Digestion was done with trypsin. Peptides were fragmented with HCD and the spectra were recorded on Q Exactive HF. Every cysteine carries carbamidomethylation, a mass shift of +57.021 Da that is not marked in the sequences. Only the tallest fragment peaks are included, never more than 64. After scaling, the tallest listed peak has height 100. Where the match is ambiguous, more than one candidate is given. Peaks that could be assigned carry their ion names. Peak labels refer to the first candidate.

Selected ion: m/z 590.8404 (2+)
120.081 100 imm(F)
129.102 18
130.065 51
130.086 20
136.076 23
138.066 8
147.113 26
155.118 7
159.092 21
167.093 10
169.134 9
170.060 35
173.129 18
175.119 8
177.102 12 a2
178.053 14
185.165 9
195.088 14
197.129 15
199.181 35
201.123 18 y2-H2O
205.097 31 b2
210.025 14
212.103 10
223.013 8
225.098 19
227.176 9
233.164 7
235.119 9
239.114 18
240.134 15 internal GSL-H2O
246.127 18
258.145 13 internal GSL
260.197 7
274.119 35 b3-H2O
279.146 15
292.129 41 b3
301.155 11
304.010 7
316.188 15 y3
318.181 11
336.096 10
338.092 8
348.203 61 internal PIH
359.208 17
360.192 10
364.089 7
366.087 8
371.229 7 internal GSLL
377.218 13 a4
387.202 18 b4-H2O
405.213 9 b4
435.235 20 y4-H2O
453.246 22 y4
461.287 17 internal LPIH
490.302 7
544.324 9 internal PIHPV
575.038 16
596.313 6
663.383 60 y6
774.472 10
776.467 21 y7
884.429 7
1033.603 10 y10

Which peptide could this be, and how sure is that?
FGSLLPIHPVT
How sure: firm, 99%